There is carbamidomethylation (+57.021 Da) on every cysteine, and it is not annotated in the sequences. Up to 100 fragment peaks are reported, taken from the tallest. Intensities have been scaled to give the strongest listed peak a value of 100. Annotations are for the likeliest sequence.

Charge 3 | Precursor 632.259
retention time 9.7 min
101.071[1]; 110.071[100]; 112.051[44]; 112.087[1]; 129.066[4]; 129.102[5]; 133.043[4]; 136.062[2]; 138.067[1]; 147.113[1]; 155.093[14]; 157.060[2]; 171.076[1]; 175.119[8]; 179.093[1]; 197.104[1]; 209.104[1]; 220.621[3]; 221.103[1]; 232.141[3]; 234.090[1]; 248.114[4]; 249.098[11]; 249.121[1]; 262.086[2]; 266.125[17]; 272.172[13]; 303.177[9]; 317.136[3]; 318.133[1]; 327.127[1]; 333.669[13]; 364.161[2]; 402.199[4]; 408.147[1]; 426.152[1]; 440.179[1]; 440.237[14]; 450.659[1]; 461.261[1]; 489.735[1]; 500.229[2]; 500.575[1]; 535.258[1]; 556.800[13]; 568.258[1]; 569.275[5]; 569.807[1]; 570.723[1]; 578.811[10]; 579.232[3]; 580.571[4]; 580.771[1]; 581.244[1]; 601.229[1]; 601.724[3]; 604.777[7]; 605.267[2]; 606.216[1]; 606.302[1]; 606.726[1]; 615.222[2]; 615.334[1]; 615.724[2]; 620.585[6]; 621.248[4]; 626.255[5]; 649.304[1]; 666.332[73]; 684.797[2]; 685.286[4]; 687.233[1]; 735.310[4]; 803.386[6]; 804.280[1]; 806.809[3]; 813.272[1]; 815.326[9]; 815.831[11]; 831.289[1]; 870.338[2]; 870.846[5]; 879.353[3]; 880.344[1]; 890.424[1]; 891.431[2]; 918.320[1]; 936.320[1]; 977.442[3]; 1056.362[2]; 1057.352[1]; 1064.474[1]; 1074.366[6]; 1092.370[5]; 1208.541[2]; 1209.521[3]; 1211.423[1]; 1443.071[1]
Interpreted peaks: Q immonium 101.071; H immonium 110.071; R-NH3 immonium 112.087; internal AG 129.066; C(cam) immonium 133.043; y1 175.119; internal HA 209.104; y4^2 220.621; y2 232.141; internal CT-CO 234.090; b2-H2O 248.114; b2-NH3 249.098; internal CT 262.086; b2 266.125; y3 303.177; y6^2 333.669; internal HPE 364.161; y7^2 402.199; b3-H2O 408.147; b3 426.152; y4 440.237; b8-H2O^2 450.659; y5 569.275; y12^2 604.777; b11-H2O^2 606.216; b11^2 615.222; b11^2 M+1 615.724; prec-H2O^3 626.255; y6-NH3 649.304; y6 666.332; y13^2 684.797; b5 687.233; y14^2 735.310; y7 803.386; y15-NH3^2 806.809; b7-H2O 813.272; y15^2 815.326; y15^2 M+1 815.831; b7 831.289; y16-H2O^2 870.338; y16-NH3^2 870.846; y16^2 879.353; y8 890.424; b8 918.320; y9 977.442; y10 1064.474; b10-H2O 1074.366; b10 1092.370; y12 1208.541; b11-H2O 1211.423
Potential peptides: {"HQCTCGSSSSHPEHAGR": "almost certain"}
PTMs: only the fixed ones
Theoretical neutral mass: 1893.7595 Da
Bonds covered: 15 of 16
Organism: Homo sapiens
Observed mass: 1893.755 Da
Order not shown by the fragments: G6-S7

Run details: Origin (species): Homo sapiens. Recorded for this sample: run type: fraction series; strain: HCCLM3; material: cells; health: hepatocellular carcinoma; method: Q Exactive, data-dependent LC-MS/MS. Frag. method: HCD.